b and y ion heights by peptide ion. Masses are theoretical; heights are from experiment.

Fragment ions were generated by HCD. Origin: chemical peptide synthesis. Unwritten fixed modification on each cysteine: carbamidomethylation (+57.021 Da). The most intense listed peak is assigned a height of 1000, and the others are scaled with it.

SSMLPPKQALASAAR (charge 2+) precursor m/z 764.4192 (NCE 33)
1109.6426(717)(y11)  1012.5898(229)(y10)
915.5370(33)(y9)  787.4421(69)(y8)
677.3634(12)(b14²⁺)  611.8669(27)(y12²⁺)
588.3464(28)(y6)  555.3250(1000)(y11²⁺)
506.7986(84)(y10²⁺)  475.2623(25)(y5)
419.1959(40)(b4)  404.2252(22)(y4)
306.1118(190)(b3)  246.1561(12)(y2)
175.1190(50)(y1)  175.0713(20)(b2)

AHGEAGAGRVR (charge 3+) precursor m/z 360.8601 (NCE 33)
615.3685(66)(y6)  436.7385(1000)(y9²⁺)
408.2278(136)(y8²⁺)  343.7065(355)(y7²⁺)
209.1033(351)(b2)  175.1190(405)(y1)

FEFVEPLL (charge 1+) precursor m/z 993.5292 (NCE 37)
523.2551(8)(b4)  471.2813(4)(y4)
424.1867(205)(b3)  342.2387(106)(y3)
277.1183(1000)(b2)  245.1860(137)(y2)
132.1019(7)(y1)